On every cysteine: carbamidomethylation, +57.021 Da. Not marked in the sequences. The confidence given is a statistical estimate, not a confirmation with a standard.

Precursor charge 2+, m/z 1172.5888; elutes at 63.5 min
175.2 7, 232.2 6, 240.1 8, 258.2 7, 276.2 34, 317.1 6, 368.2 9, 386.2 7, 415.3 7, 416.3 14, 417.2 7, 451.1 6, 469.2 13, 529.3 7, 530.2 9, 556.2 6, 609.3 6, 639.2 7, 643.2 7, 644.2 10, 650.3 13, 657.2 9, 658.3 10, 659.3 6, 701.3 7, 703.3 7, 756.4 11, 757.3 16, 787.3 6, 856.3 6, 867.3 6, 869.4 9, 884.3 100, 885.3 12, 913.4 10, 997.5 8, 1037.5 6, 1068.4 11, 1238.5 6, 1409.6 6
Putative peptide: EQQTSTFLGNGIAIPHGTTDTR
Certainty: 0.90
Calculated mass: 2343.1455 Da
Error: +7.5 ppm
Matched intensity: 57%
Backbone bonds with an ion: 9 of 21
Observed mass: 2343.163 Da
Fragment matches: y1 at 175.2 | y2 at 276.2 | y6 at 650.3 | y7 at 787.3 | y8 at 884.3 | y9 at 997.5 | y10 at 1068.4 | y14 at 1409.6 | b3 at 386.2 | b2-18 at 240.1 | b3-18 at 368.2 | b4-18 at 469.2 | b5-18 at 556.2 | b6-18 at 657.2 | b6-17 at 658.3 | y8+i at 885.3

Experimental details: The sample was taken from Salmonella phage SPN3US. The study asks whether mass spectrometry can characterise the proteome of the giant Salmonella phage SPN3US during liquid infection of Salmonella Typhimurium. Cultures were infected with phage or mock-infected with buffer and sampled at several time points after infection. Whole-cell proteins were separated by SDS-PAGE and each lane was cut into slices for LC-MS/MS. The protease here was trypsin. Instrument of acquisition: Orbitrap Fusion Lumos. Low-resolution MS/MS; allow 0.5 m/z on fragment masses.